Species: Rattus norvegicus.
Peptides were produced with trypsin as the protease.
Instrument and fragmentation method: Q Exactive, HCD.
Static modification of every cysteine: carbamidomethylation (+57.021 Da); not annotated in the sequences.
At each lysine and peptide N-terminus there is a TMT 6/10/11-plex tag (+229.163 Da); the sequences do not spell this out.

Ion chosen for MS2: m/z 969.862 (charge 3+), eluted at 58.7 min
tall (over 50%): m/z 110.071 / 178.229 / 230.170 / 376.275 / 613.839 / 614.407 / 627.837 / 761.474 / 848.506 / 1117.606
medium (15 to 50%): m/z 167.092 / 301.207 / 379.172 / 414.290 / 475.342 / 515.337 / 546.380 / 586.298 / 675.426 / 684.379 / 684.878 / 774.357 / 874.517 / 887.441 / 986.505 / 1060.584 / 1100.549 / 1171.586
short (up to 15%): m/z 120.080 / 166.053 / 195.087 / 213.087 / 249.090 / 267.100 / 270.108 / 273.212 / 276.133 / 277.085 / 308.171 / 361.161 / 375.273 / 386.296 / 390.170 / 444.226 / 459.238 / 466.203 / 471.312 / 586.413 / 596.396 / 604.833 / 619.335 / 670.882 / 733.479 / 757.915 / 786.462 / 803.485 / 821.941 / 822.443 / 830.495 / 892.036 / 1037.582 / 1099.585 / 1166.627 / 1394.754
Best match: AITVFSPDGHLFQVEYAQEAVK, 0.99
Intensity explained: 70% | Order taken from the database: P7-D8
Ion assignments:
imm. H 110.07
imm. F 120.08
internal GH-CO 167.09
internal GH 195.09
internal PD 213.09
intact tag 230.17
internal PDG 270.11
a1 273.21
internal FQ 276.13
b1 301.21
internal GHL 308.17
y1 376.28
a2 386.30
b2 414.29
y2 475.34
b3 515.34
y3 546.38
a4 586.41
b4-H2O 596.40
b4 614.41
b10^2 627.84
y4 675.43
b11^2 684.38
b11^2 isotope 684.88
a5 733.48
b12^2 757.92
b5 761.47
y5-NH3 786.46
y5 803.49
b13^2 821.94
b6-H2O 830.50
b6 848.51
y6 874.52
y7 1037.58
b8 1060.58
b9 1117.61
y8 1166.63
Probably mixed in: NNSNDIVNAIM[Oxidation]ELTM[Oxidation]/2 at m/z 970.47, with y1 166.05, y2 267.10, b5 774.36, b6 887.44, b7 986.51, b8 1100.55, b9 1171.59